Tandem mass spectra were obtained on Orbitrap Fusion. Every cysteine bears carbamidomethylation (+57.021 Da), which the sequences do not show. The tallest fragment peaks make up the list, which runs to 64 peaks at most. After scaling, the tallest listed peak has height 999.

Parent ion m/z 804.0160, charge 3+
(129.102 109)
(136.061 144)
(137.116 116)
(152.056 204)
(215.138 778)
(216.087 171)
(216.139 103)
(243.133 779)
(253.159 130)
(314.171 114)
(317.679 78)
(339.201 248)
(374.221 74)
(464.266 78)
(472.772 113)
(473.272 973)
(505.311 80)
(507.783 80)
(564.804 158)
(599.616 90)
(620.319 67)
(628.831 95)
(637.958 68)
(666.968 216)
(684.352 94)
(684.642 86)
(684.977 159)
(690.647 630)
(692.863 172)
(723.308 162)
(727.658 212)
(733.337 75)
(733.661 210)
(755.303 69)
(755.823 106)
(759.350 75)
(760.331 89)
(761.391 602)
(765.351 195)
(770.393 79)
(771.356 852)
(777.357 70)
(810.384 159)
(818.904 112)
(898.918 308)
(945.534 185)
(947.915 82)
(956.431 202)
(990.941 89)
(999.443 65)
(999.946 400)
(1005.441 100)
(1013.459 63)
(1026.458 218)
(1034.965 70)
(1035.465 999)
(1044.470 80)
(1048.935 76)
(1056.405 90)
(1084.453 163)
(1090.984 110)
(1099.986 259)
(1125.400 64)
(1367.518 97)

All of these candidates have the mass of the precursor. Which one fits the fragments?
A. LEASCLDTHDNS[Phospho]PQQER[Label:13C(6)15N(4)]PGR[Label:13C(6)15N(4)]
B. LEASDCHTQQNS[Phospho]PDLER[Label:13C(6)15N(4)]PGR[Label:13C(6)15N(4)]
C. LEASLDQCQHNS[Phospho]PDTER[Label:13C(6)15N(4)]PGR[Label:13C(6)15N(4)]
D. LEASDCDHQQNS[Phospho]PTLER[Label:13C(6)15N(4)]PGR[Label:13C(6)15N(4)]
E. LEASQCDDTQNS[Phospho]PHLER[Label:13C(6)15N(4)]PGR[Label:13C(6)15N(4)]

D, LEASDCDHQQNS[Phospho]PTLER[Label:13C(6)15N(4)]PGR[Label:13C(6)15N(4)]. Per candidate, the matched b and y ions number 9 for A, 11 for B, 9 for C, 14 for D and 10 for E.

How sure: near certain, 99%
Matched peaks: 339.201 y3; 505.311 y4; 253.159 y4++; 317.679 y5++; 374.221 y6++; 945.534 y8; 473.272 y8++; 810.384 y13++; 947.915 y15++; 1048.935 y17++; 1084.453 y18++; 723.308 y18+++; 243.133 b2; 314.171 b3; 1056.405 b9; 464.266 y8-H2O++; 507.783 y9-H3PO4++; 564.804 y10-H3PO4++; 628.831 y11-H3PO4++; 692.863 y12-H3PO4++; 733.337 y12-NH3++; 761.391 y13-H3PO4++; 818.904 y14-H3PO4++; 898.918 y15-H3PO4++; 956.431 y16-H3PO4++; 999.946 y17-H3PO4++; 1035.465 y18-H3PO4++; 1099.986 y19-H3PO4++; 1367.518 b12-H3PO4; 215.138 a2; 771.356 parent-H3PO4+++; 216.139 a2 13C